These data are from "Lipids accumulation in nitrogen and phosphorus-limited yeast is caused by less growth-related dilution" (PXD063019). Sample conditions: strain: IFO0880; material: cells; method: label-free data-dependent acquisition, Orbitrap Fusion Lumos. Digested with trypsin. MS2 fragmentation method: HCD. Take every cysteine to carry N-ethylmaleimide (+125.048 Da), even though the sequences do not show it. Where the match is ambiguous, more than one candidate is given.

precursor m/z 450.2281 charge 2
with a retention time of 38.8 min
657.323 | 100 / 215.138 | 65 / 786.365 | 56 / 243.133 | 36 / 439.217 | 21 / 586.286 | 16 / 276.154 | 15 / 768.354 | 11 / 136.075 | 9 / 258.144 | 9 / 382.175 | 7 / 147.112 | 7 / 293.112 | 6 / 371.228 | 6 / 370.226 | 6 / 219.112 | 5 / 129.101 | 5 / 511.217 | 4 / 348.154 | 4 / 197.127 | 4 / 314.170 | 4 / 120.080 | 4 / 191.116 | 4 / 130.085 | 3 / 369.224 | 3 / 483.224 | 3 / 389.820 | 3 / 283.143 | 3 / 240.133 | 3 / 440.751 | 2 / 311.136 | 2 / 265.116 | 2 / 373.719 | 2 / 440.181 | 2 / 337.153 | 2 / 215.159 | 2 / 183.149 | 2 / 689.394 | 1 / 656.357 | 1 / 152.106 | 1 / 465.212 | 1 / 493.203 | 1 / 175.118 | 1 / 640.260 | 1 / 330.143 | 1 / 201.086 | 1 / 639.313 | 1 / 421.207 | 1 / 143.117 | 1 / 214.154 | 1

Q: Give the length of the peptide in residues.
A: Number of residues: 7.

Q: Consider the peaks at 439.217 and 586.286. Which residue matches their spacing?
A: Subtraction gives 147.069, which matches the residue mass of phenylalanine (F) (147.068).

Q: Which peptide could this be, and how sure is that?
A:
1. LEAFYEK [99%]

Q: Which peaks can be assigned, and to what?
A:
120.080	imm. F
129.101	y1-18
130.085	y1-17
136.075	imm. Y
147.112	y1
191.116	int AF-28
201.086	int EA
215.138	a2
219.112	int AF
243.133	b2
258.144	y2-18
265.116	int YE-28
276.154	y2
283.143	int FY-28
293.112	int YE
311.136	int FY
314.170	b3
330.143	int EAF-18
348.154	int EAF
382.175	int AFY
421.207	y3-18
439.217	y3
440.181	int FYE
511.217	int EAFY
586.286	y4
639.313	y5-18
657.323	y5
768.354	y6-18
786.365	y6

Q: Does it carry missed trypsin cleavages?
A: The peptide contains none.

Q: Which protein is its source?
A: RHTO0S18e01750g1_1 (RHTO0S_18e01750g, A0A061BEZ8, Rhodotorula toruloides), residues 184 to 190; it is shared, with other genes numbering 3.

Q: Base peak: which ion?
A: m/z: 657.323 | Ion: y5 | Description: the last 5 residues (AFYEK), charge 1+